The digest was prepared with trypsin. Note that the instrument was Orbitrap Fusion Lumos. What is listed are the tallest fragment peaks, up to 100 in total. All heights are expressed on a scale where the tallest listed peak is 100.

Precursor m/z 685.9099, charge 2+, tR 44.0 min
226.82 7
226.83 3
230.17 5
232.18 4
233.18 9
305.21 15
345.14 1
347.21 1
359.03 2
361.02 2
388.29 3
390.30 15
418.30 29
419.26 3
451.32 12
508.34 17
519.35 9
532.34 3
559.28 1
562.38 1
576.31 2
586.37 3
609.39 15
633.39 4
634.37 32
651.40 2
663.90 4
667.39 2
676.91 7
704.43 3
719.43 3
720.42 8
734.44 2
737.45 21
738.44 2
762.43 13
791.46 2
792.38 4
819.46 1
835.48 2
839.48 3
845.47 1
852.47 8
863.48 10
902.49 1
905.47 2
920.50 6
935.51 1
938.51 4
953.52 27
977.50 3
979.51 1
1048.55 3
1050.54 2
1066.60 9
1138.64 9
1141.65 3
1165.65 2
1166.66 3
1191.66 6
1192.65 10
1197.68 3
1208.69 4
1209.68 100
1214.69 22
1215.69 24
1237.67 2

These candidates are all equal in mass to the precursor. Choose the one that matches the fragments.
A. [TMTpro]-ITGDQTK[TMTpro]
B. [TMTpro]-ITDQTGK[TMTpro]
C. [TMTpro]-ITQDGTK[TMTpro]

(B)
b and y ions matched: 7 for A, 12 for B and 9 for C.

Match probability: 99%
Peak assignments: y1 451.32; y2 508.34; y3 609.39; y4 737.45; y5 852.47; y6 953.52; b1 418.30; b2 519.35; b3 634.37; b4 762.43; b5 863.48; b6 920.50; y4-H2O 719.43; y4-NH3 720.42; y6-H2O 935.51; b5-H2O 845.47; b6-H2O 902.49; a1 390.30; a4 734.44; a5 835.48; precursor-H2O^2 676.91; internal TDQ 345.14; intact tag 305.21